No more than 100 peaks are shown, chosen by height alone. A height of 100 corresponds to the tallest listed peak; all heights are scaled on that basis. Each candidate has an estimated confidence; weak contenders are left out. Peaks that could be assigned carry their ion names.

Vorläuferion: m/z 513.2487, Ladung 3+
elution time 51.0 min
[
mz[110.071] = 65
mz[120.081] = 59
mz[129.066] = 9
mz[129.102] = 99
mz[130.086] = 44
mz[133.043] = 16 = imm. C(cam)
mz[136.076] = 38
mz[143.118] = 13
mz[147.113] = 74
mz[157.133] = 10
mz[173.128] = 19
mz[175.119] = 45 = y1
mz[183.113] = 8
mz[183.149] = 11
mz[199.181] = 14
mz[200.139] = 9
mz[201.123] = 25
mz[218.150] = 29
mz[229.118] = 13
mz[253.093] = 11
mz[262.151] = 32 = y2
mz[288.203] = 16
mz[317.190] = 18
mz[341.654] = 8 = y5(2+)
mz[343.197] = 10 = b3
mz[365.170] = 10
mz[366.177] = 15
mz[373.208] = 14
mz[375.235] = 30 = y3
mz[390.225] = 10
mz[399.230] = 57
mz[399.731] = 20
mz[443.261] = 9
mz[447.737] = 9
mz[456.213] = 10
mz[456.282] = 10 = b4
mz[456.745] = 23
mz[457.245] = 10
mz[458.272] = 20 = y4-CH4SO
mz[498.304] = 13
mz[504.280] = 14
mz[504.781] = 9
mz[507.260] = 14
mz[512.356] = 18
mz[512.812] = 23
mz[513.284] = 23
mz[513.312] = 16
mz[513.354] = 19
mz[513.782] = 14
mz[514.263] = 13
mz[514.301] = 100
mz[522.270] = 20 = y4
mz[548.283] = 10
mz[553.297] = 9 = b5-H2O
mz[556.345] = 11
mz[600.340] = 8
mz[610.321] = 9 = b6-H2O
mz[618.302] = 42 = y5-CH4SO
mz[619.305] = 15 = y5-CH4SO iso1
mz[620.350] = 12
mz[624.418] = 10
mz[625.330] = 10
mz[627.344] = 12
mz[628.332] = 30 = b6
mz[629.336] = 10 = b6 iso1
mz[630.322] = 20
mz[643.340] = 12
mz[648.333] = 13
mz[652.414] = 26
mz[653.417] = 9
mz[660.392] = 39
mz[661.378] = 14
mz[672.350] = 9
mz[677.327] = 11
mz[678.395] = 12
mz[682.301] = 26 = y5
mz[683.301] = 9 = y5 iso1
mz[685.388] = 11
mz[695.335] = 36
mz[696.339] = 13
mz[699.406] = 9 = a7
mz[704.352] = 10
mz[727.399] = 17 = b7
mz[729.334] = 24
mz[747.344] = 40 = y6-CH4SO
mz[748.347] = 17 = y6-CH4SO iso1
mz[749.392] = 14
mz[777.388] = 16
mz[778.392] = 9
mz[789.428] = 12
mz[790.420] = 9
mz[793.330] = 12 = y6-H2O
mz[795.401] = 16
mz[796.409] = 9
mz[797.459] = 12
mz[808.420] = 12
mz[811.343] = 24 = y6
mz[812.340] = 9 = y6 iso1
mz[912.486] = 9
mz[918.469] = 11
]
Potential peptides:
1. KVDIN[+0.9840]GVEC[+57.0215]M[+15.9949]ISR: confident
Calculated monoisotopic mass: 1536.7276 Da
Error: -2.2 ppm
Share of listed intensity explained: 24%
Bond coverage: 9 of 12
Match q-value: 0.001

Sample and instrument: Protein cleavage by trypsin. Acquisition: HCD on Orbitrap Exploris 480.